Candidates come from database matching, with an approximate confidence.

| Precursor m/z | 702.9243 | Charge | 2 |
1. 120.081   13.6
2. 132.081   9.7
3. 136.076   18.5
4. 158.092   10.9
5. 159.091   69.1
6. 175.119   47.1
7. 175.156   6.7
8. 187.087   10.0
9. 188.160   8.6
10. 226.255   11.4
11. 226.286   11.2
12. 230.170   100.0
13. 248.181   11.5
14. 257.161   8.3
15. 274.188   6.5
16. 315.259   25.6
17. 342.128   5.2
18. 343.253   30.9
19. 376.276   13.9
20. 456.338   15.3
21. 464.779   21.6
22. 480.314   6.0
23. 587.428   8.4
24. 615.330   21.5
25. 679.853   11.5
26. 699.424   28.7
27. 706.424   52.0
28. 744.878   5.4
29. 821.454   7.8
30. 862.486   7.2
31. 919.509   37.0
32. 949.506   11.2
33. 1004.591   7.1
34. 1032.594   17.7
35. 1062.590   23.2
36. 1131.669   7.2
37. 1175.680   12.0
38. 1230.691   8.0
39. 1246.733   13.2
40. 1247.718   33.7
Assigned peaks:
  175.119 y1 +R
  274.188 y2 +V
  706.424 y6
  821.454 y7 +D
  949.506 y8 +Q
  1062.590 y9 +L
  343.253 b1 +(tmt)-L
  456.338 b2 +L
  699.424 b4 +QD
  862.486 b5 +Y
  919.509 b6 +G
  1032.594 b7 +L
  1131.669 b8 +V
  158.092 y1-NH3
  257.161 y2-NH3
  315.259 a1
  1004.591 a7
  136.076 immonium Y
  230.170 whole tag
Candidate peptides:
* (tmt)-LLQDYGLVVR	99%
Molecular formula: C62[13C]4H110N15[15N]O17 | Monoisotopic mass: 1403.8339 Da | Mass error: +0.1 ppm | Bonds covered: 9 of 9 | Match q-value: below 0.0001 | Protein: Exonuclease 3'-5' domain-containing protein 2 (EXD2, Q9NVH0) | Position in protein: 175-184

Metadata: The biological source of the sample is Homo sapiens. Sample conditions: strain: SaOS-2; material: osteosarcoma cells; tmt mix: MST4 overexpression and empty vector control, three replicates each. Enzyme: trypsin. Mass spectrometer Orbitrap Fusion, fragmentation HCD.